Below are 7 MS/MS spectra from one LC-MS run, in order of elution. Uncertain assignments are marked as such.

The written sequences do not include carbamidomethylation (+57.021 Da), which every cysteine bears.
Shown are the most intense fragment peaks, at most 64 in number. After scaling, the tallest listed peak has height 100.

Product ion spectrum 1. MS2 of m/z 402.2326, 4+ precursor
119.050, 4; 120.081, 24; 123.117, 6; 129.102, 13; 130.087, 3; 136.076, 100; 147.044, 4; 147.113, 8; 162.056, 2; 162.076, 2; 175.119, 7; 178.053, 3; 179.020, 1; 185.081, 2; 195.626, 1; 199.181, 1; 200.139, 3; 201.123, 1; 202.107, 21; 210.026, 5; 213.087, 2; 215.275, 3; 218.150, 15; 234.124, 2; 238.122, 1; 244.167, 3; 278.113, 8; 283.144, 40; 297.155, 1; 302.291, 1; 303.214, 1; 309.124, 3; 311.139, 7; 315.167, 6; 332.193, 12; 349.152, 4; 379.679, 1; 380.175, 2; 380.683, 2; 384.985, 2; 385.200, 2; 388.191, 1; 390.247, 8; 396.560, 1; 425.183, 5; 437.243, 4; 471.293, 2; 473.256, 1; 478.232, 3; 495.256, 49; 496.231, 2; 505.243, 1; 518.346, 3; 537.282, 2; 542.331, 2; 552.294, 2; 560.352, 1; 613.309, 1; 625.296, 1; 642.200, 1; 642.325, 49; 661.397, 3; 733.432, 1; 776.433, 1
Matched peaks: 175.12 y1, 303.21 y2, 390.25 y3, 195.63 y3 2+, 560.35 y5, 661.40 y6, 776.43 y7, 437.24 y8 2+, 733.43 b6, 473.26 b8 2+, 552.29 b10 2+
Rank 1: (fo)-VLKQVHPDTGISKR (35%)
Observed mass: 1604.901 Da

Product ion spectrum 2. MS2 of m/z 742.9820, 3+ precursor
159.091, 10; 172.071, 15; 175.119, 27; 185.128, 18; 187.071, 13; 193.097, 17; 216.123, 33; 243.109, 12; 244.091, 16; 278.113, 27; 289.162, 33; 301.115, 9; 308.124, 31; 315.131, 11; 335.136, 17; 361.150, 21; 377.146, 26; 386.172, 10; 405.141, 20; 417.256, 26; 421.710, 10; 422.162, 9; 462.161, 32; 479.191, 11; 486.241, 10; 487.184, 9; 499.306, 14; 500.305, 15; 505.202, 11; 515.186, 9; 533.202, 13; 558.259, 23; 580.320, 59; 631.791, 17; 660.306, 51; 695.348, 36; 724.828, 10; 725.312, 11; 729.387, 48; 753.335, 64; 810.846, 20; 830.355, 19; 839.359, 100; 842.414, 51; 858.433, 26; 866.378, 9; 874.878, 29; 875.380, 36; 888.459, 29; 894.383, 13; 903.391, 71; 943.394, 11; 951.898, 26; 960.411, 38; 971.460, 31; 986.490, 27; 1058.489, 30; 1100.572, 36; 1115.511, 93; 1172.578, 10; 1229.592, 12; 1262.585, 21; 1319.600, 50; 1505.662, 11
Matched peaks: 175.12 y1, 289.16 y2, 417.26 y3, 580.32 y4, 695.35 y5, 842.41 y6, 421.71 y6 2+, 971.46 y7, 1058.49 y8, 1115.51 y9, 558.26 y9 2+, 1262.59 y10, 631.79 y10 2+, 1319.60 y11, 660.31 y11 2+, 724.83 y12 2+, 1505.66 y13, 753.34 y13 2+, 810.85 y14 2+, 839.36 y15 2+, 874.88 y16 2+, 903.39 y17 2+, 960.41 y18 2+, 308.12 b3, 479.19 b5, 830.36 y15-H2O 2+, 894.38 y17-H2O 2+, 951.90 y18-NH3 2+, 405.14 b4-NH3, 462.16 b5-NH3, 533.20 b6-NH3, 172.07 internal-NG, 187.07 internal-GQ(deam), 243.11 internal-NGA, 244.09 internal-AGD, 278.11 internal-YN, 301.12 internal-GAGD, 335.14 internal-GYN, 875.38 y16 2+ M+1
Rank 1: SGYNGAGDGQ(deam)GFGSEFDYKNR (98%)
Mods: deamidation on Q10
Calculated monoisotopic mass: 2225.9250 Da
Backbone bonds with an ion: 18 of 20
Species: Ectocarpus siliculosus
Observed mass: 2225.924 Da

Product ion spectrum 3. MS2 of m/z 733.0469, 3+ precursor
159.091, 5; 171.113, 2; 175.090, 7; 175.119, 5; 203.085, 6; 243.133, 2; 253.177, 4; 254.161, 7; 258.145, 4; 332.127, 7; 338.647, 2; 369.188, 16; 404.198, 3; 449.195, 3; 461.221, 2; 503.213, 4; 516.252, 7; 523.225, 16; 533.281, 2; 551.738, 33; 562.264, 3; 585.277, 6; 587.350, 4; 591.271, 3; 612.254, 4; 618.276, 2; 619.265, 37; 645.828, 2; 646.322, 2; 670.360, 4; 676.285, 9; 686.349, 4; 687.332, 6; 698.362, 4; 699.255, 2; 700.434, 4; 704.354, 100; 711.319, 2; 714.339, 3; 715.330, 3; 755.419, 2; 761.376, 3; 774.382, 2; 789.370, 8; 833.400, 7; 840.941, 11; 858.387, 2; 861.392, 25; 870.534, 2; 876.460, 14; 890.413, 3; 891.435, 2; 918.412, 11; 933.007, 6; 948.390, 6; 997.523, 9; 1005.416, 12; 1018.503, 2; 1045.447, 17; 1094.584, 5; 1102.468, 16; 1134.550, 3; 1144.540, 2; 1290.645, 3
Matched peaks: 175.12 y1, 587.35 y5, 700.43 y6, 870.53 y8, 840.94 y17 2+, 876.46 y18 2+, 933.01 y19 2+, 997.52 y20 2+, 203.09 b2, 332.13 b3, 516.25 b5, 175.09 a2
Rank 1: AMEIAGHRGGGSSDGLLAEIVR picked at isotope +1 (90%)
Mods: none
Calculated monoisotopic mass: 2195.1117 Da
Backbone bonds with an ion: 8 of 21
Species: Ectocarpus siliculosus
Observed mass: 2196.119 Da (M+1 peak)

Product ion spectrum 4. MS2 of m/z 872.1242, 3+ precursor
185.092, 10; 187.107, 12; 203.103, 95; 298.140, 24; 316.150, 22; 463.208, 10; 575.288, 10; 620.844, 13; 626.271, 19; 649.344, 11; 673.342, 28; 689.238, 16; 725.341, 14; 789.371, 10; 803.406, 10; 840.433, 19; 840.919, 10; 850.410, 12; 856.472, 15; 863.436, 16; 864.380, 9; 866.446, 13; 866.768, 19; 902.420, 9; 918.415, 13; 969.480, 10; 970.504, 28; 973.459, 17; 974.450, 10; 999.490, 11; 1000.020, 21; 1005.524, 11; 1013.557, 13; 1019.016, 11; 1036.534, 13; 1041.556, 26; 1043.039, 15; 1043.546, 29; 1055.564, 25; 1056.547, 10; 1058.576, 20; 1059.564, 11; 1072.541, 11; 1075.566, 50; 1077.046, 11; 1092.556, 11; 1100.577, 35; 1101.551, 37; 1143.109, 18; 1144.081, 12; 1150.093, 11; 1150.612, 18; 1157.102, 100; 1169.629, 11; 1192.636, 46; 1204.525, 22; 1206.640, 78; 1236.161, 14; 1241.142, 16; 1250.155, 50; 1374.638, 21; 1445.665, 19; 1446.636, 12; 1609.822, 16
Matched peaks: 203.10 y2, 1005.52 y9, 1036.53 y18 2+, 1100.58 y20 2+, 1150.09 y21 2+, 187.11 b2, 316.15 b3, 1609.82 b15, 969.48 b18 2+, 1019.02 b19 2+, 1075.57 b20 2+, 1157.10 b21 2+, 1206.64 b22 2+, 1250.16 b23 2+, 185.09 y2-H2O, 673.34 y12-NH3 2+, 298.14 b3-H2O, 1241.14 b23-H2O 2+, 866.45 precursor-NH3 3+
Rank 1: VSEVGATNRPIQELN(deam)GRDVLYVSP (75%) / VSEVGATN(deam)RPIQELNGRDVLYVSP (10%) / VSEVGATNRPIQ(deam)ELNGRDVLYVSP (5%)
The peaks do not settle the modification site.
Species: Ectocarpus siliculosus
Observed mass: 2613.351 Da

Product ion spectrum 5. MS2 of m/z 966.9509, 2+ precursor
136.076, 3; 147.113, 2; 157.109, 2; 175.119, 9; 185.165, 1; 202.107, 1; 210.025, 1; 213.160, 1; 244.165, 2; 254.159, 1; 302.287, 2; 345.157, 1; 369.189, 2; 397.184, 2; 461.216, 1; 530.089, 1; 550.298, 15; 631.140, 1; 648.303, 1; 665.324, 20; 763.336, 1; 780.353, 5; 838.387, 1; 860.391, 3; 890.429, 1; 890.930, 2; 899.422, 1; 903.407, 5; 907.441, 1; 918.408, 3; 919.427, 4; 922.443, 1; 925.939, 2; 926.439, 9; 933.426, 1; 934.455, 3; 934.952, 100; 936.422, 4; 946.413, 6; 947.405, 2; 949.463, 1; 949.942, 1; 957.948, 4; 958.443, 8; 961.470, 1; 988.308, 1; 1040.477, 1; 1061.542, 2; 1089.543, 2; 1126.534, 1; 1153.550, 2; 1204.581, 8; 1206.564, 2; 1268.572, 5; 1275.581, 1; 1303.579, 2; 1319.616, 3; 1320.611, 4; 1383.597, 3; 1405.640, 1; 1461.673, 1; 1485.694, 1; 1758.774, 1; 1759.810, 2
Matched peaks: 175.12 y1, 550.30 y4, 665.32 y5, 780.35 y6, 1485.69 y12, 860.39 y14 2+, 1040.48 b9, 1153.55 b10, 1268.57 b11, 1383.60 b12, 1758.77 b15, 157.11 y1-H2O, 648.30 y5-NH3, 763.34 y6-NH3, 1089.54 b10-CH4SO, 1204.58 b11-CH4SO, 934.95 precursor-CH4SO 2+, 957.95 precursor-H2O 2+, 958.44 precursor-NH3 2+
Rank 1: RGM(ox)SIMNSFIN(deam)DVFER (75%) / RGMSIM(ox)NSFIN(deam)DVFER (15%)
The peaks do not settle the modification site.
Species: Ectocarpus siliculosus
Observed mass: 1931.887 Da

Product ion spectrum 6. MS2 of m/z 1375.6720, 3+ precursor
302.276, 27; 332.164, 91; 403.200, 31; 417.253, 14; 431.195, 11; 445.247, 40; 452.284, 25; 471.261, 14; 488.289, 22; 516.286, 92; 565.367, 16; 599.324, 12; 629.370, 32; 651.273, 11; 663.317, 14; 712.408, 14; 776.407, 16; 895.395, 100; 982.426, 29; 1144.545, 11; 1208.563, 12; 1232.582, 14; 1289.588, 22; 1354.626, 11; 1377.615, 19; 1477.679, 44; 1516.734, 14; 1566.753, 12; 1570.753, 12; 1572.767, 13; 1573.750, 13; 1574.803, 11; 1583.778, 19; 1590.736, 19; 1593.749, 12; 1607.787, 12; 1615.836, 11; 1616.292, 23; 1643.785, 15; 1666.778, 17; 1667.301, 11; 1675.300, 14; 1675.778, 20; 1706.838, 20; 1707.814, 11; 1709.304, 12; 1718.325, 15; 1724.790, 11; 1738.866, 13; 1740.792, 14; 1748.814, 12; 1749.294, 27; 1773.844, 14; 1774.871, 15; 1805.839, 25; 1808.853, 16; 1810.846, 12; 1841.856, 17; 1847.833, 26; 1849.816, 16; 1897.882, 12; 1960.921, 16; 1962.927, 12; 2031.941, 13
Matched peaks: 651.27 y7, 895.40 y9, 982.43 y10, 1232.58 y12, 1289.59 y13, 1477.68 y15, 1590.74 y16, 1847.83 y18, 1960.92 y19, 2031.94 y20, 1667.30 y32 2+, 1748.81 y33 2+, 332.16 b3, 445.25 b4, 516.29 b5, 629.37 b6, 1208.56 b11, 1593.75 b14, 1706.84 b15, 1615.84 b30 2+, 1572.77 y16-H2O, 1573.75 y16-NH3, 452.28 b5-CH4SO, 565.37 b6-CH4SO, 417.25 a4, 488.29 a5, 403.20 internal-AM(ox)LA
Rank 1: LAM(ox)LAIM(diox)GEMVQEKLTGQTAIEQLTSGHLSPFGDGQGAF (35%)
Observed mass: 4123.994 Da

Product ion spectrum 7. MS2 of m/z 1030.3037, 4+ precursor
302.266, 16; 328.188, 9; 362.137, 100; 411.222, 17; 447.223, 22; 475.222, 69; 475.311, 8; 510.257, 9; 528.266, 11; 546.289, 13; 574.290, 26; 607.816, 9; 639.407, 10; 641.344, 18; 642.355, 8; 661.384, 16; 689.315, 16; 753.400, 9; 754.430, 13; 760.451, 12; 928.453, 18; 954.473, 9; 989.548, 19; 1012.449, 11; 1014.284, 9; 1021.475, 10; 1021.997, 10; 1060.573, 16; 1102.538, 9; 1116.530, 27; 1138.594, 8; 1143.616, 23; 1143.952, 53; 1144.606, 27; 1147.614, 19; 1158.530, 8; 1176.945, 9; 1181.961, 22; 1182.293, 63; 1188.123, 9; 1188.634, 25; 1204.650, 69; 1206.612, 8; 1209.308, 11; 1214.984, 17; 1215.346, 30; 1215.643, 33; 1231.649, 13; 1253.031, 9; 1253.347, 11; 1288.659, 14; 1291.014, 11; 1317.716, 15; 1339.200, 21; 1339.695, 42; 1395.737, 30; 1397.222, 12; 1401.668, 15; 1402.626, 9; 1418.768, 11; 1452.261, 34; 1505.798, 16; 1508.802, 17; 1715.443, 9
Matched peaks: 475.31 y4, 661.38 y6, 760.45 y7, 989.55 y9, 1060.57 y10, 1147.61 y11, 1204.65 y12, 1317.72 y13, 1418.77 y14, 1505.80 y15, 753.40 y15 2+, 1188.12 y23 2+, 1231.65 y24 2+, 1288.66 y25 2+, 1339.20 y26 2+, 1395.74 y27 2+, 1452.26 y28 2+, 1508.80 y29 2+, 1143.62 y33 3+, 1181.96 y34 3+, 1214.98 y35 3+, 1291.01 y37 3+, 362.14 b3, 475.22 b4, 574.29 b5, 689.32 b6, 411.22 b4-CH4SO, 447.22 a4, 546.29 a5, 1143.95 y33 3+ M+1, 1182.29 y34 3+ M+1, 1188.63 y23 2+ M+1, 1339.70 y26 2+ M+1
Rank 1: M(ox)VDLVDPTTLILLTNSPVKSDTELSTLGSATQVGEKLSK picked at isotope +1 (99%)
Mods: oxidation on M1
Calculated monoisotopic mass: 4116.1763 Da
Backbone bonds with an ion: 22 of 38
Species: Ectocarpus siliculosus
Observed mass: 4117.186 Da (M+1 peak)

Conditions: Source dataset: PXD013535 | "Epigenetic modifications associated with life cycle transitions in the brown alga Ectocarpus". The sample originates from Ectocarpus siliculosus. Experimental condition: strain: Ec32; material: histones from isolated nuclei; extract: acid-extracted histones, SDS-PAGE gel band, protease digest. Digestion: trypsin. How were the spectra acquired? On Q Exactive HF-X, using HCD.